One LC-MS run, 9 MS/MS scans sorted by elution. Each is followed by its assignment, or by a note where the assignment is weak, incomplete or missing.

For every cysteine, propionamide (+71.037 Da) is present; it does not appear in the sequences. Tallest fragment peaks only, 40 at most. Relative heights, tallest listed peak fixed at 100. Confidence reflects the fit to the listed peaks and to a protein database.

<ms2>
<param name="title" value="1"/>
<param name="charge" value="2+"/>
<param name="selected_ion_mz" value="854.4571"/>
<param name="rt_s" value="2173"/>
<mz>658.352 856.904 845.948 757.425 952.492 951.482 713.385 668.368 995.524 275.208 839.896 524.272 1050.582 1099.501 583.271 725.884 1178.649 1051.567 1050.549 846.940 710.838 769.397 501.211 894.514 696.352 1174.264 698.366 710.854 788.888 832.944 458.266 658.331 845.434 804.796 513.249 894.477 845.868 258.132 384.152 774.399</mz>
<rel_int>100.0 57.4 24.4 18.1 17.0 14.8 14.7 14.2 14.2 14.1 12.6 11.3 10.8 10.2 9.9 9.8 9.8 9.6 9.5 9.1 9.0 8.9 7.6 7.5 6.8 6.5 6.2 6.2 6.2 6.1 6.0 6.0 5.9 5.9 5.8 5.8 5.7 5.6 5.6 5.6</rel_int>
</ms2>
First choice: IGSLDNITHVPGGGN[Deamidated]KK (85%)
Modified residues: deamidation on N15; Measured neutral mass: 1706.900 Da
Explained peaks: {"658.352": "y7+", "845.948": "parent-NH3++", "757.425": "y8+", "952.492": "b9+ iso1", "951.482": "b9+", "713.385": "b7+", "995.524": "y10+", "275.208": "y2+", "583.271": "b6-NH3+", "725.884": "y14++", "1050.549": "b10+", "769.397": "y15++", "696.352": "b7-NH3+", "845.434": "parent-H2O++", "894.477": "y9+", "384.152": "internal PGGGN[Deamidated]"}

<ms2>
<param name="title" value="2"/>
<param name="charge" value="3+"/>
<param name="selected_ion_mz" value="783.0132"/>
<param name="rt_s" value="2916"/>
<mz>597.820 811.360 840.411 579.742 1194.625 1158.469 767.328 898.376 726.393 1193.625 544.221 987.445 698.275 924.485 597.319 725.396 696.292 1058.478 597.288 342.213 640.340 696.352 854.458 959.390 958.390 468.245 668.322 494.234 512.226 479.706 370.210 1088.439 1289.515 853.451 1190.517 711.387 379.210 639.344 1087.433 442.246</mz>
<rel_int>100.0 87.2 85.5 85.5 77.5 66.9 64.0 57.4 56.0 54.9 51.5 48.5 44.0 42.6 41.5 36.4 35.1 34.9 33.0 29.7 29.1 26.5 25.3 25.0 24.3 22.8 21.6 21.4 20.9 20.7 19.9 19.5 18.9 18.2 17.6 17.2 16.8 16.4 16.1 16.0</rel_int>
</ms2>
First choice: AS[Formyl]SHSTDLMEAMAM[Oxidation]GSVEASYK (10%); alternatively ASS[Formyl]HSTDLMEAMAM[Oxidation]GSVEASYK (10%); alternatively ASSHS[Formyl]TDLMEAMAM[Oxidation]GSVEASYK (10%)
The doubt is over which residue is modified.
Measured neutral mass: 2346.018 Da
Explained peaks, assuming the first: {"840.411": "y8+", "579.742": "b11++", "1158.469": "b11+", "544.221": "b10++", "987.445": "y9+", "1058.478": "y10+", "597.288": "y5+", "696.352": "y6+", "959.390": "b9+ iso1", "958.390": "b9+", "468.245": "y4+", "494.234": "y9++", "479.706": "b9++", "1088.439": "b10+ iso1", "1289.515": "b12+", "1087.433": "b10+"}

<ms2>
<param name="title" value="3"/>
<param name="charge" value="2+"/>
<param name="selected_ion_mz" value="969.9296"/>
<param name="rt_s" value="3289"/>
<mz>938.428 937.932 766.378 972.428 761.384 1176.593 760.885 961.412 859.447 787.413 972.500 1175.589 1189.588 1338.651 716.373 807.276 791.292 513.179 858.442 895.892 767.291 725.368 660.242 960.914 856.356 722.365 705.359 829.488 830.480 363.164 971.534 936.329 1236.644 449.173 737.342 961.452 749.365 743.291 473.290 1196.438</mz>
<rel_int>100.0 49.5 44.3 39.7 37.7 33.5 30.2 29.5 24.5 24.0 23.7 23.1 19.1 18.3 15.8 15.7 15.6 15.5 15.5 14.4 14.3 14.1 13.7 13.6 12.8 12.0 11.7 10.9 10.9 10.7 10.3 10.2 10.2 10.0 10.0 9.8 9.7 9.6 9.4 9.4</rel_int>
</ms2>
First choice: [Formyl]-HMSEFM[Oxidation]ECNLNELVK (30%); alternatively HMS[Formyl]EFM[Oxidation]ECNLNELVK (5%)
The doubt is over which residue is modified.
Measured neutral mass: 1937.845 Da
Explained peaks, assuming the first: {"938.428": "parent-CH4SO++ iso1", "937.932": "parent-CH4SO++", "961.412": "parent-NH3++", "807.276": "b6+", "513.179": "b4+", "660.242": "b5+", "960.914": "parent-H2O++", "829.488": "y7+", "936.329": "b7+", "743.291": "b6-CH4SO+"}

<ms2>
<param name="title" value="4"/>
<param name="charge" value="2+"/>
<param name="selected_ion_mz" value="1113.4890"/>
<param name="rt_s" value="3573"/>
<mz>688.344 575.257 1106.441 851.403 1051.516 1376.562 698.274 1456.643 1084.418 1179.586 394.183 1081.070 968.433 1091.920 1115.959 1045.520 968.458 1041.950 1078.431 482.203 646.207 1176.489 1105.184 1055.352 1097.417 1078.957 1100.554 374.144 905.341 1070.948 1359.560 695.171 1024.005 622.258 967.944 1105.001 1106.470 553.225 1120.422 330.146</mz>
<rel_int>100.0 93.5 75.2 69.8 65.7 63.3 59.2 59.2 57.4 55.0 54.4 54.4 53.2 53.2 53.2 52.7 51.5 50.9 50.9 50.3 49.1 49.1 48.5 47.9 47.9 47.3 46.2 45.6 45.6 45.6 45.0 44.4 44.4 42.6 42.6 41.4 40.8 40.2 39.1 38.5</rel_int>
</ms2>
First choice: YEGS[Dehydrated]GEDGGAAAQSLYIANHAY (10%); alternatively YEGSGED[Dehydrated]GGAAAQSLYIANHAY (10%); alternatively YE[Dehydrated]GSGEDGGAAAQSLYIANHAY (10%); alternatively YEGSGE[Dehydrated]DGGAAAQSLYIANHAY (10%)
The doubt is over which residue is modified.
Measured neutral mass: 2224.963 Da
Explained peaks, assuming the first: {"688.344": "y6+", "575.257": "y5+", "851.403": "y7+", "1051.516": "y9+", "1179.586": "y10+", "394.183": "internal ANHA", "905.341": "b10+"}

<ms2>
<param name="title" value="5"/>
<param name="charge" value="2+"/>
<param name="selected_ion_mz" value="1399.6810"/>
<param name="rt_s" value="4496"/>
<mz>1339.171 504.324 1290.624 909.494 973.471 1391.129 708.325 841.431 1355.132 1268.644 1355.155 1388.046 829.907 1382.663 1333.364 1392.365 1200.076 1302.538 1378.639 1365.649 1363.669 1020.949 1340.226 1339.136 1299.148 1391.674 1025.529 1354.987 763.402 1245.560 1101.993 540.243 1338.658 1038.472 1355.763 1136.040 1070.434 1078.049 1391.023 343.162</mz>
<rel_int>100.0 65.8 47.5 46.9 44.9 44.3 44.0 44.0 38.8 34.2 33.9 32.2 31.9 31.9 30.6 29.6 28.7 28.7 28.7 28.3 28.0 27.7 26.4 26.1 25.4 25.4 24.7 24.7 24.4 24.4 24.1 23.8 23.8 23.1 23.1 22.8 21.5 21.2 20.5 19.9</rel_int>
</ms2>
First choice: TTPTGWTLDQCIQTGVDNPGHPFIK via the M+1 peak (25%); alternatively TTPTGWTLDQ[Deamidated]CIQTGVDNPGHPFIK (15%); alternatively TTPTGWTLDQCIQ[Deamidated]TGVDNPGHPFIK (15%)
Measured neutral mass: 2797.347 Da (M+1 peak)
Explained peaks, assuming the first: {"504.324": "y4+", "909.494": "y8+", "973.471": "b9+"}

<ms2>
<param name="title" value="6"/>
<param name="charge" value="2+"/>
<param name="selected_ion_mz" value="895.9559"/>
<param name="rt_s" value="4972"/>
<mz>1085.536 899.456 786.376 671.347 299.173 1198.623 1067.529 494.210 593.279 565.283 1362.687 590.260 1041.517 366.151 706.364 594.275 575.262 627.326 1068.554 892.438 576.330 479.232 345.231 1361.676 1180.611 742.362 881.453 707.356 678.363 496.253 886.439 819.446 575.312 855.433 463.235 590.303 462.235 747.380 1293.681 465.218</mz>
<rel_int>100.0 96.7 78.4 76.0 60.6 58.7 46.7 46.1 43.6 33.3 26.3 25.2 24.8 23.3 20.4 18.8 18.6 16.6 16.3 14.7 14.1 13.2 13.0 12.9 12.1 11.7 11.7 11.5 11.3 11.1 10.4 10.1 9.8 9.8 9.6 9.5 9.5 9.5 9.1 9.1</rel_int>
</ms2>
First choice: VQAMYIWIDGTGE[Dehydrated]GLR (55%); alternatively VQAMYIWIDGT[Dehydrated]GEGLR (30%)
The doubt is over which residue is modified.
Measured neutral mass: 1789.897 Da
Explained peaks, assuming the first: {"1085.536": "y10+", "899.456": "y9+", "786.376": "y8+", "671.347": "y7+", "299.173": "b3+", "1198.623": "y11+", "1067.529": "y10-H2O+", "494.210": "internal QAMY", "593.279": "b5+", "565.283": "a5+", "366.151": "internal AMY", "706.364": "b6+", "594.275": "internal MYIW", "575.262": "b5-H2O+", "892.438": "b7+", "479.232": "internal AMYI", "345.231": "y3+", "1361.676": "y12+", "1180.611": "y11-H2O+", "881.453": "y9-H2O+", "678.363": "a6+", "496.253": "y5-NH3+", "463.235": "internal YIW"}

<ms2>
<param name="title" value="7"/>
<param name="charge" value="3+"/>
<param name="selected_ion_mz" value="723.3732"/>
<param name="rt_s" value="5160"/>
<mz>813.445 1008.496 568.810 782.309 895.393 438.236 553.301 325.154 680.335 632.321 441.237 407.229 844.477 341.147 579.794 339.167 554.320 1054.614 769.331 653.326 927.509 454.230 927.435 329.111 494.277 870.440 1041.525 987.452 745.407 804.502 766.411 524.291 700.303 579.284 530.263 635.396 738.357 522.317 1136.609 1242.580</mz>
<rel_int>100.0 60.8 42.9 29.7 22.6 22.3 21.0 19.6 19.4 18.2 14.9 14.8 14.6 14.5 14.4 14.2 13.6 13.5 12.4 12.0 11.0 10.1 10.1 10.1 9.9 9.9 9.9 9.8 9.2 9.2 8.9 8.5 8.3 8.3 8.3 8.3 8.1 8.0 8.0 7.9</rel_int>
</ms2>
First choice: [Formyl]-NLSLSGHVGFDSLPDQLVNK (35%); alternatively NLS[Formyl]LSGHVGFDSLPDQLVNK (5%)
The doubt is over which residue is modified.
Measured neutral mass: 2167.098 Da
Explained peaks, assuming the first: {"813.445": "y7+", "438.236": "b4-H2O+", "553.301": "internal PDQLV", "325.154": "b3-H2O+", "407.229": "y7++", "341.147": "internal PDQ", "454.230": "internal LPDQ", "1242.580": "b12+"}

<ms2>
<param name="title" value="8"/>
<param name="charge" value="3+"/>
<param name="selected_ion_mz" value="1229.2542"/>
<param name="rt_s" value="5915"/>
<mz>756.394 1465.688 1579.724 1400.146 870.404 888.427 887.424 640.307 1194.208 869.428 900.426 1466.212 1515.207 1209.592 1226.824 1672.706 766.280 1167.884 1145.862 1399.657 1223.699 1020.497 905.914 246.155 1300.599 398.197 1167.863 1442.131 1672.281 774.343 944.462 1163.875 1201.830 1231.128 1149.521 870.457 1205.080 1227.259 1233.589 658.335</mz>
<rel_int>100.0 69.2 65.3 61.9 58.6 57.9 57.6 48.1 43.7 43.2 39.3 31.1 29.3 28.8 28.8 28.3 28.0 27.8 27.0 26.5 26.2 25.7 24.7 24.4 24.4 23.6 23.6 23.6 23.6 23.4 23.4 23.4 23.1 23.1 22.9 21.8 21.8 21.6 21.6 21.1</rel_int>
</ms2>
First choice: IAGTNAEVMPAQ[Deamidated]WEFQIGPCEGISMGDHLWVAR (25%); alternatively IAGTNAEVMPAQWEFQ[Deamidated]IGPCEGISMGDHLWVAR (10%)
The doubt is over which residue is modified.
Measured neutral mass: 3684.741 Da
Explained peaks, assuming the first: {"756.394": "b8+", "1465.688": "y25++", "1579.724": "y27++", "1400.146": "y24++", "870.404": "b9-NH3+", "888.427": "b9+ iso1", "887.424": "b9+", "869.428": "b9-H2O+", "1515.207": "y26++", "1020.497": "y18++", "246.155": "y2+", "1672.281": "y29++", "1149.521": "y20-H2O++"}

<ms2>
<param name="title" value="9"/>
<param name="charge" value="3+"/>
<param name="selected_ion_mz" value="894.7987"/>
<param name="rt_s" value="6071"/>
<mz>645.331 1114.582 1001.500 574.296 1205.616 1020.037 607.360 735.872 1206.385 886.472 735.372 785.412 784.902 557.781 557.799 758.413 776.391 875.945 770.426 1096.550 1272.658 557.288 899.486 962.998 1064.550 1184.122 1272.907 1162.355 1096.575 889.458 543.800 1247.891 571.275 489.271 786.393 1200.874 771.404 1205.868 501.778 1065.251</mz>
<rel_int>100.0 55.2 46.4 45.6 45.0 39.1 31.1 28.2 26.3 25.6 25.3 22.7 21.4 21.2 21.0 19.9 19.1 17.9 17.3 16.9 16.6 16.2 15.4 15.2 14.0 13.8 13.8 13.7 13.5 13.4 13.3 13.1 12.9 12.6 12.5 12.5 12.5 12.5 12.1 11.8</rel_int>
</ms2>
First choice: SHIGLVYSQQINEVLDQLANLN[Deamidated]GR (75%); alternatively SHIGLVYSQQINEVLDQLAN[Deamidated]LNGR (10%)
The doubt is over which residue is modified.
Measured neutral mass: 2681.374 Da
Explained peaks, assuming the first: {"645.331": "y6+", "1114.582": "y10+", "1001.500": "y9+", "574.296": "y5+", "607.360": "b6+", "735.872": "b13++ iso1", "886.472": "y8+", "735.372": "b13++", "785.412": "y14++", "784.902": "b14++", "557.799": "y10++", "758.413": "y7+", "776.391": "b14-NH3++", "770.426": "b7+", "1096.550": "b10-NH3+", "557.288": "b10++", "962.998": "b17++", "1096.575": "y10-H2O+"}

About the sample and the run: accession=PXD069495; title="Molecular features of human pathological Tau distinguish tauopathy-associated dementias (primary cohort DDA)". Sample source (organism): Homo sapiens. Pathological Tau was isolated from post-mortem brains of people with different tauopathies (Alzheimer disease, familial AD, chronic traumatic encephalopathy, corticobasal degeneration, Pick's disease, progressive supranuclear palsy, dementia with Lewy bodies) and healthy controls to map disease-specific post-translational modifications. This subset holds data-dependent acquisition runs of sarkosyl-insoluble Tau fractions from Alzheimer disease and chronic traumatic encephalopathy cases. The sample: material: cerebral cortex; clinical group: chronic traumatic encephalopathy; extract: sarkosyl-insoluble fraction. Protein cleavage by trypsin. The instrument in this experiment was timsTOF Pro.